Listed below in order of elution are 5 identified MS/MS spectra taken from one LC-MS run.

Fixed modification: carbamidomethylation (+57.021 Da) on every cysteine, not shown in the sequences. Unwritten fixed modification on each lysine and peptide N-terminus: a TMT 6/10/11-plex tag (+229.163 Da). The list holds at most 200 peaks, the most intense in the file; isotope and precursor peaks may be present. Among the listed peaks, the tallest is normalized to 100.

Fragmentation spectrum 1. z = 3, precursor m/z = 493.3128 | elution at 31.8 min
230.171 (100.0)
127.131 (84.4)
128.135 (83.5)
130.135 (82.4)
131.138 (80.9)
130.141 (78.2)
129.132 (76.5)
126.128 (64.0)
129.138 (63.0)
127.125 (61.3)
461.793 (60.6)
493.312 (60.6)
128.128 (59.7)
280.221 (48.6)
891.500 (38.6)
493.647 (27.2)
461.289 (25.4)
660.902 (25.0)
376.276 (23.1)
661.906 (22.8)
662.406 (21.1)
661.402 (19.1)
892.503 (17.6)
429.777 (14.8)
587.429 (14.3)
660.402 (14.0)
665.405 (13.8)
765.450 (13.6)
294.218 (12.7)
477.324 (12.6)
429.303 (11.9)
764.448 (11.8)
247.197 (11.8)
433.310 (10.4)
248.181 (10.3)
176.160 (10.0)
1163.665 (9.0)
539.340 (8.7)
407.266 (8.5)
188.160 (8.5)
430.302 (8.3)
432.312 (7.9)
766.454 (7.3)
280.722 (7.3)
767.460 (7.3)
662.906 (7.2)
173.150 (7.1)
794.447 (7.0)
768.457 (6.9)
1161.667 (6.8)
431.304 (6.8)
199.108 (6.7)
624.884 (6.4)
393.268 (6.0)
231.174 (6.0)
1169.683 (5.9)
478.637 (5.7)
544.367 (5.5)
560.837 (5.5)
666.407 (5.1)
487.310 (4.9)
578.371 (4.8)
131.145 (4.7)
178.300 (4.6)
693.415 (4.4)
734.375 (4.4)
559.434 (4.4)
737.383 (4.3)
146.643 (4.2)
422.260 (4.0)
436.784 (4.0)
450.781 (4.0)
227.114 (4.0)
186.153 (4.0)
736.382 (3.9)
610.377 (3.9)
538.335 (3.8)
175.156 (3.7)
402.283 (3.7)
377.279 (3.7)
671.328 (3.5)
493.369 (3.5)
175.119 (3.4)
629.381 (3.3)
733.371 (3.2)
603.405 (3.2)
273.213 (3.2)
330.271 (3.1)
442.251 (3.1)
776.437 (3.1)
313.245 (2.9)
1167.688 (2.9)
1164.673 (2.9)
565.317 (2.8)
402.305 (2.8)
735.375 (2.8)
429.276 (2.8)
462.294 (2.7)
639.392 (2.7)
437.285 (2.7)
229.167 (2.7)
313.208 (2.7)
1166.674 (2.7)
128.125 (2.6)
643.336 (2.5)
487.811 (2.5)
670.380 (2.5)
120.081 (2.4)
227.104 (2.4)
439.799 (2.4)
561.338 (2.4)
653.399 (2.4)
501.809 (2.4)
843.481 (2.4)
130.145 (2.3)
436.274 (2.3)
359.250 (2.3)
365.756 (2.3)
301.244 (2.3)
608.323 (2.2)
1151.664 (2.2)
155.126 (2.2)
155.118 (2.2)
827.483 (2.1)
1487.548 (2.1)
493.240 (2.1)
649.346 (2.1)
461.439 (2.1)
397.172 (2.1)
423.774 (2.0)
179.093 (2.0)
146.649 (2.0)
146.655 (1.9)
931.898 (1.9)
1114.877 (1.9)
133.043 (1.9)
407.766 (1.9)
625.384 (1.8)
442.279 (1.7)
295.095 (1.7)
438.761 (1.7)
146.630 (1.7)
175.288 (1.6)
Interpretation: KPESTTK
Probability: 99%
Theoretical neutral mass: 1476.9120 Da; Precursor mass error: +3.1 ppm; Matched intensity: 63%
Annotated peaks:
reporter ion 126.128
reporter ion 127.125
reporter ion 127.131
reporter ion 128.125
reporter ion 128.128
reporter ion 128.135
reporter ion 129.132
reporter ion 129.138
reporter ion 130.135
reporter ion 130.141
reporter ion 130.145
reporter ion 131.138
reporter ion 131.145
tag ion 230.171
tag ion 13C 231.174
b1^2+ 294.218
y1-NH3 359.250
y1 376.276
y1 13C 377.279
b3^2+ 407.266
b3^2+ 13C 407.766
b4^2+ 450.781
y2 477.324
p-H2O^3+ 487.310
p^3+ 493.312
p^3+ 13C 493.647
a1 559.434
y3 578.371
b1 587.429
y4 665.405
y4 13C 666.407
y5-H2O 776.437
y5 794.447
y6 891.500
y6 13C 892.503

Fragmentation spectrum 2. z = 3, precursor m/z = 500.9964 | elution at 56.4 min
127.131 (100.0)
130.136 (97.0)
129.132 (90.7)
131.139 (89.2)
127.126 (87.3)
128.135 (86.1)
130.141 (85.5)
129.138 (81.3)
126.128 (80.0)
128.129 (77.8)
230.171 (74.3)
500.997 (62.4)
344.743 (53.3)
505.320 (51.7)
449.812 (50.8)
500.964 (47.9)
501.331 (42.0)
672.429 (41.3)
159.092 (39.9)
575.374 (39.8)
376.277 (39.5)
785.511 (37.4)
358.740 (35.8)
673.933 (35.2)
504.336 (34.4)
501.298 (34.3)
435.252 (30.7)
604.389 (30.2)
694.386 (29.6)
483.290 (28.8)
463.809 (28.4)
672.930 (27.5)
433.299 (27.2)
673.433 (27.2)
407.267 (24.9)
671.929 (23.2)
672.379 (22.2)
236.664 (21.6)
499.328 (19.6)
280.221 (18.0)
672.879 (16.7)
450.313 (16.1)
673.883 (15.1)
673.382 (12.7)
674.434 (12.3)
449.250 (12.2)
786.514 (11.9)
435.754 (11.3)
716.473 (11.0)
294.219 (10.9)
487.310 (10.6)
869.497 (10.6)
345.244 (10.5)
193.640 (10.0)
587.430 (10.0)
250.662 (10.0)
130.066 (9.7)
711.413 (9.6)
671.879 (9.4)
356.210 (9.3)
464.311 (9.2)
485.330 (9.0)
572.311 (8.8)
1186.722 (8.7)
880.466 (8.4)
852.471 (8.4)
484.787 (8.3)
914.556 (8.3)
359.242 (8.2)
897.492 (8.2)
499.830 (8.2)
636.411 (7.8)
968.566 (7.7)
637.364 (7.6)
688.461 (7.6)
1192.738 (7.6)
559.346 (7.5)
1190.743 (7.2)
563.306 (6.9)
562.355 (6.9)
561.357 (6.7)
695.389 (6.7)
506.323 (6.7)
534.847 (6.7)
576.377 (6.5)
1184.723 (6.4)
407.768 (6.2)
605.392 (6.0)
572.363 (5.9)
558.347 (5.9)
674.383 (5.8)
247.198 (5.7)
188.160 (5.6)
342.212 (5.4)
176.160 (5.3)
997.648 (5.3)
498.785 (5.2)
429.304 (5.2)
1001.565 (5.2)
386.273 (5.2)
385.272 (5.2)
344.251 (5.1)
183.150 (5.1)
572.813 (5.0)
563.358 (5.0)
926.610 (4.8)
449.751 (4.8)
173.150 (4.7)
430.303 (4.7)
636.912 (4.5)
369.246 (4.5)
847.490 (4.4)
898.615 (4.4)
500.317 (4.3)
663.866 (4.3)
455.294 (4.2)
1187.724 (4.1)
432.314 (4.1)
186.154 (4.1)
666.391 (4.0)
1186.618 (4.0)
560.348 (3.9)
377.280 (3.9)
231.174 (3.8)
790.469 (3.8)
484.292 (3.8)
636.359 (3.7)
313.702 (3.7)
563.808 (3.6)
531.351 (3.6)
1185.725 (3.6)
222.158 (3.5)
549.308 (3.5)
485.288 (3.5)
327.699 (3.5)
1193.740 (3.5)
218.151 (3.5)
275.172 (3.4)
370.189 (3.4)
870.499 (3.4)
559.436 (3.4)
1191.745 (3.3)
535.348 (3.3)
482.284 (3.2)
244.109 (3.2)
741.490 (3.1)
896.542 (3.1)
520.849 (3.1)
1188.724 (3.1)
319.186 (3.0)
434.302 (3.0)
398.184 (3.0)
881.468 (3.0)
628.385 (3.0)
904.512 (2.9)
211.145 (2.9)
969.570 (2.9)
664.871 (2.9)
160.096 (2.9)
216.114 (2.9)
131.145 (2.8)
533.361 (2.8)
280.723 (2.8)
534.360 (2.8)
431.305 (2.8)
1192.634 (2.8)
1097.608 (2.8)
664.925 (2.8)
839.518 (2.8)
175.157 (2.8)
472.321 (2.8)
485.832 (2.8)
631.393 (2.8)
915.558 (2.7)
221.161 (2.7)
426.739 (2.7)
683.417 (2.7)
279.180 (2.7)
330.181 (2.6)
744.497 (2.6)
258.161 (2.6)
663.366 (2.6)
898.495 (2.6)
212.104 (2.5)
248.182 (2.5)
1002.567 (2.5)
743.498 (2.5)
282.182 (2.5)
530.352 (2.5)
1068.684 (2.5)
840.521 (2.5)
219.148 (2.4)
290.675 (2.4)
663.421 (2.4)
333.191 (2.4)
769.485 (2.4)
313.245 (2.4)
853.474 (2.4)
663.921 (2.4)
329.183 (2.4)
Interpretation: KEPLAAGK
Probability: 99%
Theoretical neutral mass: 1499.9644 Da; Precursor mass error: +2.0 ppm; Matched intensity: 54%
Annotated peaks:
reporter ion 126.128
reporter ion 127.126
reporter ion 127.131
reporter ion 128.129
reporter ion 128.135
reporter ion 129.132
reporter ion 129.138
reporter ion 130.136
reporter ion 130.141
reporter ion 131.139
reporter ion 131.145
tag ion 230.171
tag ion 13C 231.174
internal PLA 282.182
b1^2+ 294.219
b2^2+ 358.740
b2^2+ 13C 359.242
y1 376.277
y1 13C 377.280
b3^2+ 407.267
b3^2+ 13C 407.768
y2 433.299
y2 13C 434.302
b4-NH3^2+ 455.294
b4^2+ 463.809
b4^2+ 13C 464.311
y3-NH3 487.310
b5^2+ 499.328
b5^2+ 13C 499.830
p^3+ 500.997
p^3+ 13C 501.331
y3 504.336
b6^2+ 534.847
b6^2+ 13C 535.348
y4-NH3 558.347
a1 559.436
y4 575.374
y4 13C 576.377
b1 587.430
y5 688.461
b2 716.473
y6 785.511
y6 13C 786.514
y7-H2O 896.542
a4 898.615
y7 914.556
y7 13C 915.558
b4 926.610
b5 997.648
b6 1068.684

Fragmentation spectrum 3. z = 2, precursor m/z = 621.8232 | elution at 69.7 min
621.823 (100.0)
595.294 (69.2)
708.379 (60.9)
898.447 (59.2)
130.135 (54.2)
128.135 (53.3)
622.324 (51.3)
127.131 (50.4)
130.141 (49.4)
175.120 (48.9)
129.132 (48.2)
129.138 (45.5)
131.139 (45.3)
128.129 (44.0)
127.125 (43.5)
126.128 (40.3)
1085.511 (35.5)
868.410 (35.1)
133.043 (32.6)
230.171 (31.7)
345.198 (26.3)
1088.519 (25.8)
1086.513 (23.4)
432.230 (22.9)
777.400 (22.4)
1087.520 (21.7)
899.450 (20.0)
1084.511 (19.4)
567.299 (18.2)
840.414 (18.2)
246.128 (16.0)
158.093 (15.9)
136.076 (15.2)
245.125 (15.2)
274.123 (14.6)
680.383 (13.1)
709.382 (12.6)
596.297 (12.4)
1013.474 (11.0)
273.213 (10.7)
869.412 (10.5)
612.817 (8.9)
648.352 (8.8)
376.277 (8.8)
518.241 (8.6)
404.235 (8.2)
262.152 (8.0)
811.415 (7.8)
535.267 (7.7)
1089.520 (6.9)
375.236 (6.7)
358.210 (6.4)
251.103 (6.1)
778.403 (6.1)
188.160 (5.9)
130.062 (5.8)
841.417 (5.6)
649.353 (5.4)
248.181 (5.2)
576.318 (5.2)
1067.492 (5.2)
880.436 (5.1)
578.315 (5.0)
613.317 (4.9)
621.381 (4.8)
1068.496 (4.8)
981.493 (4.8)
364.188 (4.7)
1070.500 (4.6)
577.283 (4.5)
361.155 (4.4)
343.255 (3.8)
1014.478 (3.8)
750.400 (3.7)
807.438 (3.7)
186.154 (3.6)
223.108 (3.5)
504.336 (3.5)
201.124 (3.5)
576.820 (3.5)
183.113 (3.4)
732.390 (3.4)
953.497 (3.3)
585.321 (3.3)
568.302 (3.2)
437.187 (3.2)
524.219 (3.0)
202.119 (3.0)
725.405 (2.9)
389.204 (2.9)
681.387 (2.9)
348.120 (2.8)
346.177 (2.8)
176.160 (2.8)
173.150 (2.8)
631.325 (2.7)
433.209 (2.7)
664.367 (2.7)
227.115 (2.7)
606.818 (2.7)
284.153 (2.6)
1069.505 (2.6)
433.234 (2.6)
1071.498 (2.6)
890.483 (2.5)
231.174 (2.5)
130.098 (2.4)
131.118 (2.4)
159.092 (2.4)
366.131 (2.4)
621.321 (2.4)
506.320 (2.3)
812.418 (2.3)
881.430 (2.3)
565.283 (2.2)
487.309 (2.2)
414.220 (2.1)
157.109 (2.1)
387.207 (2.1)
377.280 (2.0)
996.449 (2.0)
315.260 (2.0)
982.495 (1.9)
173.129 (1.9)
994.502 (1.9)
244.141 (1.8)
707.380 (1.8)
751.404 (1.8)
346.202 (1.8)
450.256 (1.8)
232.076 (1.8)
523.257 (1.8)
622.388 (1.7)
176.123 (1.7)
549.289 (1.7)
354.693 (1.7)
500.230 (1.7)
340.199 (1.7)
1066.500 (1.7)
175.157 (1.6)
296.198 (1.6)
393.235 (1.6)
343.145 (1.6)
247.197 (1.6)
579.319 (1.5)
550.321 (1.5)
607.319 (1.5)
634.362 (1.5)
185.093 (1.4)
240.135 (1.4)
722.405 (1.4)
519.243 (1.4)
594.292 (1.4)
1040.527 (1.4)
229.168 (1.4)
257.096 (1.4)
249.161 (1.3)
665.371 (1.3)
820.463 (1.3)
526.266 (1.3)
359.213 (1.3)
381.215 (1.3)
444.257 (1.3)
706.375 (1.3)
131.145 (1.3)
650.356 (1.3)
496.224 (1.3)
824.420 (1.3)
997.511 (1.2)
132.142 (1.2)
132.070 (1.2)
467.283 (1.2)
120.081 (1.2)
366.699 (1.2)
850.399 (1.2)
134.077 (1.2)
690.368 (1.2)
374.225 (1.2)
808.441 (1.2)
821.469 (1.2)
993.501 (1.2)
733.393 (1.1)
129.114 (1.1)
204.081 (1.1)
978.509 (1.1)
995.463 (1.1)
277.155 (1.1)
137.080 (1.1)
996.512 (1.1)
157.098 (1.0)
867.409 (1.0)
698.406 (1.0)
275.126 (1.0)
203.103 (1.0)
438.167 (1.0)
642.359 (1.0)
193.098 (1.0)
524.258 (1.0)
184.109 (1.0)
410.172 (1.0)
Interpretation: DSYLCLSR
Probability: 99%
Theoretical neutral mass: 1241.6277 Da; Precursor mass error: +3.3 ppm; Matched intensity: 77%
Annotated peaks:
reporter ion 126.128
reporter ion 127.125
reporter ion 127.131
reporter ion 128.129
reporter ion 128.135
imm R 129.114
reporter ion 129.132
reporter ion 129.138
reporter ion 130.135
reporter ion 130.141
reporter ion 131.139
reporter ion 131.145
reporter ion 13C 132.142
imm C(cam) 133.043
imm Y 136.076
imm Y 13C 137.080
y1-H2O 157.109
y1-NH3 158.093
internal LS-CO 173.129
y1 175.120
y1 13C 176.123
internal LS-H2O 183.113
internal LS 201.124
internal SY-CO 223.108
tag ion 230.171
tag ion 13C 231.174
y2-H2O 244.141
y2-NH3 245.125
internal LC-CO 246.128
internal YL-CO 249.161
internal SY 251.103
y2 262.152
internal LC 274.123
internal LC 13C 275.126
internal YL 277.155
internal CLS-H2O 343.145
b1 345.198
internal SYL-H2O 346.177
b1 13C 346.202
y3-NH3 358.210
y3-NH3 13C 359.213
internal CLS 361.155
internal SYL 364.188
y3 375.236
internal LCL 387.207
a2 404.235
b2-H2O 414.220
b2 432.230
b2 13C 433.234
internal YLC 437.187
y4-NH3 518.241
y4-NH3 13C 519.243
internal SYLC 524.219
y4 535.267
a3 567.299
a3 13C 568.302
b3-H2O 577.283
b3 595.294
b3 13C 596.297
p-H2O^2+ 612.817
p-H2O^2+ 13C 613.317
p^2+ 621.823
p^2+ 13C 622.324
y5-NH3 631.325
y5 648.352
y5 13C 649.353
y5 13C2 650.356
a4 680.383
a4 13C 681.387
b4-H2O 690.368
b4 708.379
b4 13C 709.382
y6 811.415
y6 13C 812.418
a5 840.414
a5 13C 841.417
b5-H2O 850.399
b5 868.410
b5 13C 869.412
y7-H2O 880.436
y7 898.447
y7 13C 899.450
a6 953.497
b6 981.493
b6 13C 982.495

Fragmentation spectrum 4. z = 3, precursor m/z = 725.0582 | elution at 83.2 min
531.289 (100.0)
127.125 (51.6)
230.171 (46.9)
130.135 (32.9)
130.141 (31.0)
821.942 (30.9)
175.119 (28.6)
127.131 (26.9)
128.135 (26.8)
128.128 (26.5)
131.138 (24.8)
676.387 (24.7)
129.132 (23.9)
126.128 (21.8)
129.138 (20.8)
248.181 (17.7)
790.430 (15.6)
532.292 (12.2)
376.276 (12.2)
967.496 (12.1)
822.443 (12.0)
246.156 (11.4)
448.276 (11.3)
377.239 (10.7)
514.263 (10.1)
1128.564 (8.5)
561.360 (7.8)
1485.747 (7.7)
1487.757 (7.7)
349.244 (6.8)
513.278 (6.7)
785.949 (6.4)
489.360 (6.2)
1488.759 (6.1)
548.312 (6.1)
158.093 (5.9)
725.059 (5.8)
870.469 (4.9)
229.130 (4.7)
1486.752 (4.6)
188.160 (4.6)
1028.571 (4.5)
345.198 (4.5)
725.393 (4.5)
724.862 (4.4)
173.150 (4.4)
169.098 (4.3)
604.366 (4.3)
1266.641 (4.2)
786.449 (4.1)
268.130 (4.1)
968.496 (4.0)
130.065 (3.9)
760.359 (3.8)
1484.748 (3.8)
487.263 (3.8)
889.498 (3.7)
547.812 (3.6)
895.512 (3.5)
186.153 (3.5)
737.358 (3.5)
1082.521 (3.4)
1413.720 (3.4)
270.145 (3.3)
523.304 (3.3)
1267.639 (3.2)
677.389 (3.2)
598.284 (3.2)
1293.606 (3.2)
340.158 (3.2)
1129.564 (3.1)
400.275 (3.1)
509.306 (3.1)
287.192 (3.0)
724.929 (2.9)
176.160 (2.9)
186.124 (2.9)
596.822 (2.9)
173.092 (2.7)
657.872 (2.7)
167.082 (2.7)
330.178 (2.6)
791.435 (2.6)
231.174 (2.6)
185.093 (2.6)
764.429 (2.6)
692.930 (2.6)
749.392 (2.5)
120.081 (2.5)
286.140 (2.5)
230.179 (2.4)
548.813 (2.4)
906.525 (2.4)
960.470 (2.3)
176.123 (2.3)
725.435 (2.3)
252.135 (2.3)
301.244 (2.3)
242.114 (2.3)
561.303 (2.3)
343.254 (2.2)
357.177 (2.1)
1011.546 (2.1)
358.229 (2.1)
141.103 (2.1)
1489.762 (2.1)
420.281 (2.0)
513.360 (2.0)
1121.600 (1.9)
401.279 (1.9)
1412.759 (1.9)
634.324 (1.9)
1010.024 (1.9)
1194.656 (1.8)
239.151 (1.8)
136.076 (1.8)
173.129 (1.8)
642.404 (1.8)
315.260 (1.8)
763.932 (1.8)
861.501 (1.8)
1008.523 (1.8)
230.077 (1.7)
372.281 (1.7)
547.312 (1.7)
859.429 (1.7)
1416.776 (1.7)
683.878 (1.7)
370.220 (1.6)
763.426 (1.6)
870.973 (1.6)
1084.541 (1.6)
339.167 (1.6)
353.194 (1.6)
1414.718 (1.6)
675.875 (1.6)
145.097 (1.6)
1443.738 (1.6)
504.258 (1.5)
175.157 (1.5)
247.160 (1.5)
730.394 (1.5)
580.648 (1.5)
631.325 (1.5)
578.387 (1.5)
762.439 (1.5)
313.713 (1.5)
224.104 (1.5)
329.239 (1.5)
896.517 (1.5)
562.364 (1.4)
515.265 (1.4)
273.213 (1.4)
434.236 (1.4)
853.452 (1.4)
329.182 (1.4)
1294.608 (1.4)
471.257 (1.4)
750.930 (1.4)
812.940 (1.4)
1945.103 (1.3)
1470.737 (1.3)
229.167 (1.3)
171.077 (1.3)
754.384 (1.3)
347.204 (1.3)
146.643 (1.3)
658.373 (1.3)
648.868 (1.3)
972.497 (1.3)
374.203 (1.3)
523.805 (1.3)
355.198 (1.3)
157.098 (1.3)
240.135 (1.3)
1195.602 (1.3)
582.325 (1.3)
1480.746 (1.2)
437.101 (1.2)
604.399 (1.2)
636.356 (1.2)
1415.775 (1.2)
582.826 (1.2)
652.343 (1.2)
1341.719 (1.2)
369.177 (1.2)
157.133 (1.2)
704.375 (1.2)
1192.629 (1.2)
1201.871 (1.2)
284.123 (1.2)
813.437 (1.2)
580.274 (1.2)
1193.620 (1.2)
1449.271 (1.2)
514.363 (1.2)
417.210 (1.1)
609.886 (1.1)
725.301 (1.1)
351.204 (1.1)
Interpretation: FALDNVRPATVGGDPSTAR
Probability: 99%
Theoretical neutral mass: 2172.1490 Da; Precursor mass error: +1.7 ppm; Matched intensity: 71%
Annotated peaks:
imm F 120.081
reporter ion 126.128
reporter ion 127.125
reporter ion 127.131
reporter ion 128.128
reporter ion 128.135
reporter ion 129.132
reporter ion 129.138
reporter ion 130.135
reporter ion 130.141
reporter ion 131.138
internal PA-CO 141.103
internal AT-CO 145.097
internal VG 157.098
y1-NH3 158.093
internal PS-H2O 167.082
internal PA 169.098
internal AT 173.092
y1 175.119
y1 13C 176.123
internal PS 185.093
y2-NH3 229.130
internal DN 230.077
tag ion 230.171
tag ion 13C 231.174
y2 246.156
y2 13C 247.160
internal PAT-H2O 252.135
internal PST-H2O 268.130
internal PAT 270.145
internal PST 286.140
internal ATVG 329.182
y3-NH3 330.178
y3 347.204
a1 349.244
internal PSTA 357.177
internal NVR 370.220
b1 377.239
y4-NH3 417.210
a2 420.281
y4 434.236
b2 448.276
y5-H2O 513.278
y5-NH3 514.263
y5-NH3 13C 515.265
b7^2+ 523.304
b7^2+ 13C 523.805
y5 531.289
y5 13C 532.292
b3 561.360
b3 13C 562.364
y13-NH3^2+ 634.324
b10-H2O^2+ 648.868
b10^2+ 657.872
b10^2+ 13C 658.373
b4 676.387
b4 13C 677.389
p^3+ 725.059
p^3+ 13C 725.393
y15^2+ 749.392
y8 760.359
a5 762.439
b13^2+ 764.429
b5 790.430
b5 13C 791.435
b14-H2O^2+ 812.940
b14-H2O^2+ 13C 813.437
b14^2+ 821.942
b14^2+ 13C 822.443
y9 859.429
a6 861.501
b15^2+ 870.469
b15^2+ 13C 870.973
b6 889.498
y10 960.470
b7-NH3 1028.571
y12 1128.564
y12 13C 1129.564
y15-NH3 1480.746

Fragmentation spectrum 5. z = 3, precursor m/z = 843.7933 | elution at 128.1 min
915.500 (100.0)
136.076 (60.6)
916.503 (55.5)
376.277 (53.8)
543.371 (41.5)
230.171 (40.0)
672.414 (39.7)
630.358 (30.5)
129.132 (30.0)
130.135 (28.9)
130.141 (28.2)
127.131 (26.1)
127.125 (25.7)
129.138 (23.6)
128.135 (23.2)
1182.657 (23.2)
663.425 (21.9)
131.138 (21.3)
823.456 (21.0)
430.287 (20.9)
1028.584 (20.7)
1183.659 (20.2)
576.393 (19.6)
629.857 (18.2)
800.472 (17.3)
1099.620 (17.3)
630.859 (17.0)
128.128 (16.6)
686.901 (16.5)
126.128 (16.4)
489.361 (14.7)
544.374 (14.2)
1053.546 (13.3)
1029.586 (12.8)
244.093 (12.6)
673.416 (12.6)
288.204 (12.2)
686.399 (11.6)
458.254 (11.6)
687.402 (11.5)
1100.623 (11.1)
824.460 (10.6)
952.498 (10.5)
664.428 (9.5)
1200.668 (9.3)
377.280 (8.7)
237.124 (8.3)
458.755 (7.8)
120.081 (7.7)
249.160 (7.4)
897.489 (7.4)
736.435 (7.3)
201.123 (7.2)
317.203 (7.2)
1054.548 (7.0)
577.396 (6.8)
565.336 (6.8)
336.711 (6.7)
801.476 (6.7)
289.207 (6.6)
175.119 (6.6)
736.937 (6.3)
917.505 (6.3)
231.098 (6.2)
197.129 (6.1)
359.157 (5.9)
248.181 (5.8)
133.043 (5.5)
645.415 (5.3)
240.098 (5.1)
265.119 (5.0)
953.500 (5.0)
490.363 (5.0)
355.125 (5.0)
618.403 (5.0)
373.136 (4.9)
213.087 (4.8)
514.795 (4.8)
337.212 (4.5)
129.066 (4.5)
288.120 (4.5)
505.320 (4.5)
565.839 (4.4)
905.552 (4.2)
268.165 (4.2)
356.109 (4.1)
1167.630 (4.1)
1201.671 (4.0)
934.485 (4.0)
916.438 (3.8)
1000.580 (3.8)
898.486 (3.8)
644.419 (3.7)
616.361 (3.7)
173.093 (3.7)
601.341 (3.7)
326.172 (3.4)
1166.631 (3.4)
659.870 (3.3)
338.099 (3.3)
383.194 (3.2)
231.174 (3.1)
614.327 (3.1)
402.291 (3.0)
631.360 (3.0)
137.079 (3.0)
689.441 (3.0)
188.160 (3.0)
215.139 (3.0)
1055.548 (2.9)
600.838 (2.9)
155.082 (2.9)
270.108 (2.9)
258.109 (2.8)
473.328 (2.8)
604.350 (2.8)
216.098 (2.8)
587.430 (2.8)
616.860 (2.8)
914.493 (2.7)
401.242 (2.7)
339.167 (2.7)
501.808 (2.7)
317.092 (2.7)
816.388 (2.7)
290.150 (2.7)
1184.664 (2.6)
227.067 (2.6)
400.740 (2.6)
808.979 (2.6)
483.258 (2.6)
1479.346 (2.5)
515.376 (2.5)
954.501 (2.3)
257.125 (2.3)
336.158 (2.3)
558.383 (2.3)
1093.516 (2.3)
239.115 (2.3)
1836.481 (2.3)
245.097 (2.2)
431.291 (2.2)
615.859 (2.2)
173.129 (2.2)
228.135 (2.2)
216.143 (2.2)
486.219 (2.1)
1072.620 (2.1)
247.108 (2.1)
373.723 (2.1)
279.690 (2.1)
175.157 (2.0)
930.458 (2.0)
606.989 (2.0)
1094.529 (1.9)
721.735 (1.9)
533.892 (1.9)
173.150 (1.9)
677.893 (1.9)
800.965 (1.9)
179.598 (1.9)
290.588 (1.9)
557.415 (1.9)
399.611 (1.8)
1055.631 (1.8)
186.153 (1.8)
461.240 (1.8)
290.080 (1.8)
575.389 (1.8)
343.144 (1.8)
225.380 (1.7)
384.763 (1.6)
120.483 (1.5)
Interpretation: SLLEQDLATYITECSSLK
Probability: 99%
Theoretical neutral mass: 2528.3450 Da; Precursor mass error: +5.2 ppm; Matched intensity: 74%
Annotated peaks:
reporter ion 126.128
reporter ion 127.125
reporter ion 127.131
reporter ion 128.128
reporter ion 128.135
reporter ion 129.132
reporter ion 129.138
reporter ion 130.135
reporter ion 130.141
reporter ion 131.138
imm C(cam) 133.043
imm Y 136.076
imm Y 13C 137.079
internal AT-H2O 155.082
internal AT 173.093
internal SL-CO 173.129
internal IT-H2O 197.129
internal SL 201.123
internal TE-H2O 213.087
internal IT 215.139
internal QD-CO 216.098
tag ion 230.171
internal TE 231.098
tag ion 13C 231.174
internal TY-CO 237.124
internal EQ-H2O 240.098
internal QD 244.093
internal QD 13C 245.097
internal TY-H2O 247.108
internal EQ 258.109
internal TY 265.119
internal EC 290.080
b1 317.203
internal ATY 336.158
internal EQD-H2O 355.125
internal EQD 373.136
y1 376.277
y1 13C 377.280
a2 402.291
b2 430.287
b2 13C 431.291
internal LEQD 486.219
y2 489.361
y2 13C 490.363
a3 515.376
b3 543.371
b3 13C 544.374
y3-H2O 558.383
y3 576.393
y3 13C 577.396
a4 644.419
y4-H2O 645.415
y4 663.425
y4 13C 664.428
b4 672.414
b4 13C 673.416
b5 800.472
b5 13C 801.476
y5 823.456
y5 13C 824.460
b6-H2O 897.489
b6-H2O 13C 898.486
b6 915.500
b6 13C 916.503
b6 13C2 917.505
y6-H2O 934.485
y6 952.498
y6 13C 953.500
y6 13C2 954.501
b7 1028.584
b7 13C 1029.586
y7 1053.546
y7 13C 1054.548
y7 13C2 1055.548
b8 1099.620
b8 13C 1100.623
y8 1166.631
y8 13C 1167.630
b9-H2O 1182.657
b9-H2O 13C 1183.659
b9-H2O 13C2 1184.664
b9 1200.668
b9 13C 1201.671

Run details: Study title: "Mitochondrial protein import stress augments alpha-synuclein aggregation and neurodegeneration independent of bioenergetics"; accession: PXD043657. Sample organism: Mus musculus. Peptides were generated by digestion with trypsin. The measurements were made on Orbitrap Fusion Lumos.